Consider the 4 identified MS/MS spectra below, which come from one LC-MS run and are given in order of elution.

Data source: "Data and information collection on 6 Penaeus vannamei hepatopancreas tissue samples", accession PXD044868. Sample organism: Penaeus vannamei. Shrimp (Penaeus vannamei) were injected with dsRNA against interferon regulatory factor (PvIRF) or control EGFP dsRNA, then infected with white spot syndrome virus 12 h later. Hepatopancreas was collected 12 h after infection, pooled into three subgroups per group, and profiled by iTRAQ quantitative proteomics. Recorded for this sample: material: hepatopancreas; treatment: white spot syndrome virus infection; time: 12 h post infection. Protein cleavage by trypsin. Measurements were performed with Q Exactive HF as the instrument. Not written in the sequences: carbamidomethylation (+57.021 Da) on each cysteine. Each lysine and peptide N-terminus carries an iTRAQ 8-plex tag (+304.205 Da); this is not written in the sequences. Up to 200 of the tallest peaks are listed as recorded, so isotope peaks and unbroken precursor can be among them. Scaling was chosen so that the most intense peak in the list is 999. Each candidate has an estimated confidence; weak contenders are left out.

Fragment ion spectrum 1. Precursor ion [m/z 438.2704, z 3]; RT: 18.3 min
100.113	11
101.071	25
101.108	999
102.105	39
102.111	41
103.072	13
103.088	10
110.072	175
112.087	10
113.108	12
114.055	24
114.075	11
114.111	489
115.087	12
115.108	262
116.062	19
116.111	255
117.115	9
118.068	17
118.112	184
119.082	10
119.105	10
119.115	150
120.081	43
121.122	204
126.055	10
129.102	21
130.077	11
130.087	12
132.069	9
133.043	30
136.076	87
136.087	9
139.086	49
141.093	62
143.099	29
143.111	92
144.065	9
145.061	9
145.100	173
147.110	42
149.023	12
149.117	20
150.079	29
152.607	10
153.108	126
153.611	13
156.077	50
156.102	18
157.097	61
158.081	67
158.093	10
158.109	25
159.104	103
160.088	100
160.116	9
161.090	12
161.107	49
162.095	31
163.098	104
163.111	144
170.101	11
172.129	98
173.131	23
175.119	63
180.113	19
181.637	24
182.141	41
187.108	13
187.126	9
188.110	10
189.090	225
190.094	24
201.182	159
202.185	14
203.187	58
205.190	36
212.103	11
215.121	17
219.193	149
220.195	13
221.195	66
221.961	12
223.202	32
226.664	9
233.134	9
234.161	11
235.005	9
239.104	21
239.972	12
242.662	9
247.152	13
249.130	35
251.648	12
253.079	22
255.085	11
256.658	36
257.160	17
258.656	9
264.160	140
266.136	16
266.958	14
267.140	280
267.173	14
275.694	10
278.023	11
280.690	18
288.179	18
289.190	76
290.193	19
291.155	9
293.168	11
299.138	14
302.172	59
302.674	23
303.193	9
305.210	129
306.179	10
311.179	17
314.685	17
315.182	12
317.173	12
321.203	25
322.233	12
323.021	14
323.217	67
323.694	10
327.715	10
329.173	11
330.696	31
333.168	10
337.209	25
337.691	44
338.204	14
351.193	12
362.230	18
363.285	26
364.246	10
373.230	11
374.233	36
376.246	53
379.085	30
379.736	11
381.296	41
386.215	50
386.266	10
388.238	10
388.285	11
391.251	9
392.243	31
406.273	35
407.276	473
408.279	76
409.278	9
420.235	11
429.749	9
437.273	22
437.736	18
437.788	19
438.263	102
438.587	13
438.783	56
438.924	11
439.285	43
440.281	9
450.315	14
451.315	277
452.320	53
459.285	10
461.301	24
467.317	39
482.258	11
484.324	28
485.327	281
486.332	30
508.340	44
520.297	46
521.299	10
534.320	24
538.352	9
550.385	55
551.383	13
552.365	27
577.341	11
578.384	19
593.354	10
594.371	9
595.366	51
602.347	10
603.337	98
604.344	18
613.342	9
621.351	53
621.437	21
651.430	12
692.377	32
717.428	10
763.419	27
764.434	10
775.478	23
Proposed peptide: SQTAAVK - 90%
PTMs: only the fixed ones | Error: -5.9 ppm | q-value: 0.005 | Species: Penaeus vannamei
Annotation: y1 +K (451.315), y2 +V (550.385), y2 2+ (275.694), b1 +S (392.243), b2 +Q (520.297), b3 +T (621.351), b4 +A (692.377), b5 +A (763.419), y5-H2O (775.478), b3-H2O (603.337), a1 (364.246), a3 (593.354), imm(Q) (101.071), cleaved tag (305.210), tag reporter (113.108), tag reporter (114.111), tag reporter (115.108), tag reporter (116.111), tag reporter (117.115), tag reporter (118.112), tag reporter (119.105), tag reporter (119.115), tag reporter (121.122), y1 isotope (452.320), b2 isotope (521.299), b3-H2O isotope (604.344)

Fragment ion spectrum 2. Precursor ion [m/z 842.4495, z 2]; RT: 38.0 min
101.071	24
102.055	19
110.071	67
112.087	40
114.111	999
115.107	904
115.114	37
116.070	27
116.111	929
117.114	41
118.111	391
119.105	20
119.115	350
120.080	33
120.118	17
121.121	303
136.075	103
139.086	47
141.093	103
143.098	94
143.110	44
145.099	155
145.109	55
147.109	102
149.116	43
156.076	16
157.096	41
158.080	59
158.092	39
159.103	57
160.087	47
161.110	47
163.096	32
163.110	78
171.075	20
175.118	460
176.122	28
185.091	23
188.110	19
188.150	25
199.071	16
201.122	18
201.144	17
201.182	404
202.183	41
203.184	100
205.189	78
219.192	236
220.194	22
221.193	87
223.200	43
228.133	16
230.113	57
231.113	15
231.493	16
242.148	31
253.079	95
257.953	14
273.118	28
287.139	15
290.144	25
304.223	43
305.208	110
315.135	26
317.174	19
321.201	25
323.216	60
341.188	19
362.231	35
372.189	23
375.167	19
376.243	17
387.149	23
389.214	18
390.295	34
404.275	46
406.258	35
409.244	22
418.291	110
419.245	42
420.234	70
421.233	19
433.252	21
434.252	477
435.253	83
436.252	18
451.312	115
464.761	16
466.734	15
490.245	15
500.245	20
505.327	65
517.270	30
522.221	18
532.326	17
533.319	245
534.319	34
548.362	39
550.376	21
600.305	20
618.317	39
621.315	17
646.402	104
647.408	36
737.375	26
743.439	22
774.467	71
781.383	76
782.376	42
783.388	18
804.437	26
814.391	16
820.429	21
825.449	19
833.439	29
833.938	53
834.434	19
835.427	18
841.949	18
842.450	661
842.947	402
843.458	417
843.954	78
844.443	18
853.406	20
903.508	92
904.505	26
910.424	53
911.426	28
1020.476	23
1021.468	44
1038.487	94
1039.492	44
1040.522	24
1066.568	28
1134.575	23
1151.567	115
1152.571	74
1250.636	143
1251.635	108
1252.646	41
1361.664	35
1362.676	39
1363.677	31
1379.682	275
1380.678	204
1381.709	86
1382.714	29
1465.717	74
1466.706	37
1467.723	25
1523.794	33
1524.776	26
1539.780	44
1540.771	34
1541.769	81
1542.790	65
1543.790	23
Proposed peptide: EVIQEYTQVDR - 99%
PTMs: only the fixed ones | Error: +3.7 ppm | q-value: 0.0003 | Species: Penaeus vannamei
Annotation: y1 +R (175.118), y2 +D (290.144), y3 +V (389.214), y4 +Q (517.270), y5 +T (618.317), y6 +Y (781.383), y7 +E (910.424), y8 +Q (1038.487), y9 +I (1151.567), y10 +V (1250.636), b1 +E (434.252), b2 +V (533.319), b3 +I (646.402), b4 +Q (774.467), b5 +E (903.508), b6 +Y (1066.568), y1-NH3 (158.092), y2-NH3 (273.118), y3-NH3 (372.189), y4-NH3 (500.245), y5-H2O (600.305), y8-H2O (1020.476), y8-NH3 (1021.468), a1 (406.258), a2 (505.327), p-H2O 2+ (833.439), p-NH3 2+ (833.938), internal-QEYT (522.221), imm(Q) (101.071), imm(E) (102.055), imm(R-NH3) (112.087), imm(Y) (136.075), tag reporter (114.111), tag reporter (115.107), tag reporter (115.114), tag reporter (116.111), tag reporter (117.114), tag reporter (118.111), tag reporter (119.105), tag reporter (119.115), tag reporter (120.118), tag reporter (121.121), y1 isotope (176.122), b1 isotope (435.253), b2 isotope (534.319), b3 isotope (647.408), p-NH3 2+ isotope (834.434), b5 isotope (904.505), y7 isotope (911.426), y8 isotope (1039.492), y9 isotope (1152.571), y10 isotope (1251.635), y10 2nd isotope (1252.646)

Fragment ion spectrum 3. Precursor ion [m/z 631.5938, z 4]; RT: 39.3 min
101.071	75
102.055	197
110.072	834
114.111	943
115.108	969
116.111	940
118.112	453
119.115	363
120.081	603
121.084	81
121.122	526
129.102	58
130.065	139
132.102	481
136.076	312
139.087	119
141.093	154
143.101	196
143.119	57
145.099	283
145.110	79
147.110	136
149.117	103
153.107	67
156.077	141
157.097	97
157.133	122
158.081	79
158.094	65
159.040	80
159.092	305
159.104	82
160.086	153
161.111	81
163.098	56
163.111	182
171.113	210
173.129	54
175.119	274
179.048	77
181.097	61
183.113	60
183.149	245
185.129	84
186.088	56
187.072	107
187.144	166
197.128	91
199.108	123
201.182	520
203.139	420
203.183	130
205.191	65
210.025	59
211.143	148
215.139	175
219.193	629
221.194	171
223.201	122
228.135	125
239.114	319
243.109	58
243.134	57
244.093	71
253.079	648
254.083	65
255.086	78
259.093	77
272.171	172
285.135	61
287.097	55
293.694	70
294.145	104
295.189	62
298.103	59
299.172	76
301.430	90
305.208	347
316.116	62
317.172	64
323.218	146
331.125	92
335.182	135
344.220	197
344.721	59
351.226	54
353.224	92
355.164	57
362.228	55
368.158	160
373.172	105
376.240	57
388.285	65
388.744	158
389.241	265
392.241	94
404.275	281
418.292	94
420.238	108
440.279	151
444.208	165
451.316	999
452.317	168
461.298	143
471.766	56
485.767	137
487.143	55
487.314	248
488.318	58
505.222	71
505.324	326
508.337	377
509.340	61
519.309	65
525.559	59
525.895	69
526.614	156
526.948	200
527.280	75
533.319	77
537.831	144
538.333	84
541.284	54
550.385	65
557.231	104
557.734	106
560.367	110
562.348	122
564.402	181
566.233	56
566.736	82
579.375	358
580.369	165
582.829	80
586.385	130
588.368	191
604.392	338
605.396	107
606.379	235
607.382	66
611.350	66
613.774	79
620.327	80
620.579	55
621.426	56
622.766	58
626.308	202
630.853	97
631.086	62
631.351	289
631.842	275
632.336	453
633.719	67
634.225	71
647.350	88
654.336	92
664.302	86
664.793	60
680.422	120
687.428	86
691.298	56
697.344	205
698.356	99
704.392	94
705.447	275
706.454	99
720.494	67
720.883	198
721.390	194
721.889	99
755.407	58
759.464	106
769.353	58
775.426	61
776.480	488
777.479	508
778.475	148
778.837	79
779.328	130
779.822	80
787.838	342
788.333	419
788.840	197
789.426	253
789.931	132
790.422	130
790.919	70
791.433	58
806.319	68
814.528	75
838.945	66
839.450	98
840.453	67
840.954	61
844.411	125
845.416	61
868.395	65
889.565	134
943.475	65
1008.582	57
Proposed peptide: SITVALNAGEEADGNPTAGK - 99%
PTMs: only the fixed ones | Error: +0.9 ppm | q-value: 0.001 | Species: Penaeus vannamei
Annotation: y1 +K (451.316), y2 +G (508.337), y3 +A (579.375), y4 +T (680.422), y5 +P (777.479), y5 2+ (389.241), b1 +S (392.241), b2 +I (505.324), b3 +T (606.379), b4 +V (705.447), b5 +A (776.480), b6 +L (889.565), y3-NH3 (562.348), y5-H2O (759.464), b2-H2O (487.314), b3-H2O (588.368), b4-H2O (687.428), internal-NAG (243.109), internal-ADG (244.093), internal-DGN (287.097), internal-ALN (299.172), imm(E) (102.055), tag reporter (114.111), tag reporter (115.108), tag reporter (116.111), tag reporter (118.112), tag reporter (119.115), tag reporter (121.122), y1 isotope (452.317), b2-H2O isotope (488.318), y2 isotope (509.340), b3 isotope (607.382), b4 isotope (706.454), y5 isotope (778.475)

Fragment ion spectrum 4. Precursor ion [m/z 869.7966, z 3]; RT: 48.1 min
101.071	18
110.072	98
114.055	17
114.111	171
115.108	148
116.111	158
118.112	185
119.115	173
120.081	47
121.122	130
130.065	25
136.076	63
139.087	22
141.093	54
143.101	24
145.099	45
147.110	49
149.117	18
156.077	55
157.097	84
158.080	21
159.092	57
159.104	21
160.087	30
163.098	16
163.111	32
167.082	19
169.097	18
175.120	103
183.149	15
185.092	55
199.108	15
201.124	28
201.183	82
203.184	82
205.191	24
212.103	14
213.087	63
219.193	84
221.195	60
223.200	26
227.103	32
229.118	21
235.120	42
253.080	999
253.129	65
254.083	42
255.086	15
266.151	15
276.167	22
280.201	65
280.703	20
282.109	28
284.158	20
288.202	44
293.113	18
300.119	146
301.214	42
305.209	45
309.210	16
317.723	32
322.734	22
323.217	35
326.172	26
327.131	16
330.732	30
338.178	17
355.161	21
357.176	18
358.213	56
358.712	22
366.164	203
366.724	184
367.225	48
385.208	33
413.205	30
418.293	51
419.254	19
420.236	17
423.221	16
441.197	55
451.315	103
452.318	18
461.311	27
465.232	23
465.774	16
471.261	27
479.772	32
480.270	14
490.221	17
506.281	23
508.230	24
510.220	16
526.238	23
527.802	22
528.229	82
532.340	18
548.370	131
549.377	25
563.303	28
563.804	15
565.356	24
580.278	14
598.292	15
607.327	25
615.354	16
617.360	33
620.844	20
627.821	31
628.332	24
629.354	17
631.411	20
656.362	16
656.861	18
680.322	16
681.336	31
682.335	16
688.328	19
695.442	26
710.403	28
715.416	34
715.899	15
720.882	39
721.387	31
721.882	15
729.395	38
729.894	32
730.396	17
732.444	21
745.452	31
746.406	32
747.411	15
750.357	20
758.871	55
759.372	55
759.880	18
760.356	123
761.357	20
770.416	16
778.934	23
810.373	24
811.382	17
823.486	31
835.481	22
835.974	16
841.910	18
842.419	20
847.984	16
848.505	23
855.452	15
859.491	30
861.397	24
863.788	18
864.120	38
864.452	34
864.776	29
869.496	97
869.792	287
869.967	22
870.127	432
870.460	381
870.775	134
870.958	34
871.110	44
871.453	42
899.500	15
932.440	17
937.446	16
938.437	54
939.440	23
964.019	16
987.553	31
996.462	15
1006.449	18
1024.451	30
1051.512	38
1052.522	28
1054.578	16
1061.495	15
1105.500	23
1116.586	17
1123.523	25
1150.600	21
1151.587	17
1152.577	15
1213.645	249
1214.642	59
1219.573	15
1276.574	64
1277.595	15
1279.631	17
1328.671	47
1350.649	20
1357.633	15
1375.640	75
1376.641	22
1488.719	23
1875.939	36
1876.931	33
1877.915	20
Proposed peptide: RRDPELWAEVLQETNQYR - 90%
PTMs: only the fixed ones | Error: +6.6 ppm | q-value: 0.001
Annotation: y1 +R (175.120), y2 +Y (338.178), y4 +NQ (580.278), y5 +T (681.336), y6 +E (810.373), y7 +Q (938.437), y8 +L (1051.512), y9 +V (1150.600), y10 +E (1279.631), y11 +A (1350.649), y15 (1875.939), b1 +R (461.311), b2 2+ +R (309.210), b3 +D (732.444), b3 2+ (366.724), b5 2+ +PE (479.772), b7 2+ +LW (629.354), b9 2+ +AE (729.395), b10 2+ +V (778.934), b11 2+ +L (835.481), b12 2+ +Q (899.500), b13 2+ +E (964.019), y12-NH3 2+ (760.356), b3-NH3 (715.416), b3-NH3 2+ (358.213), b5-NH3 2+ (471.261), b6-NH3 (1054.578), b6-NH3 2+ (527.802), b7-NH3 2+ (620.844), b8-NH3 2+ (656.362), b9-NH3 2+ (720.882), b10-NH3 2+ (770.416), p-H2O 3+ (863.788), p-NH3 3+ (864.120), p 3+ (869.792), imm(Q) (101.071), imm(Y) (136.076), imm(W) (159.092), tag reporter (114.111), tag reporter (115.108), tag reporter (116.111), tag reporter (118.112), tag reporter (119.115), tag reporter (121.122), b3-NH3 2+ isotope (358.712), b3 2+ isotope (367.225), b5 2+ isotope (480.270), b8-NH3 2+ isotope (656.861), y5 isotope (682.335), b9-NH3 2+ isotope (721.387), b9-NH3 2+ 2nd isotope (721.882), b9 2+ isotope (729.894), b9 2+ 2nd isotope (730.396), y6 isotope (811.382), p-NH3 3+ isotope (864.452), p 3+ isotope (870.127), p 3+ 2nd isotope (870.460), y7 isotope (939.440), y8 isotope (1052.522), y15 isotope (1876.931)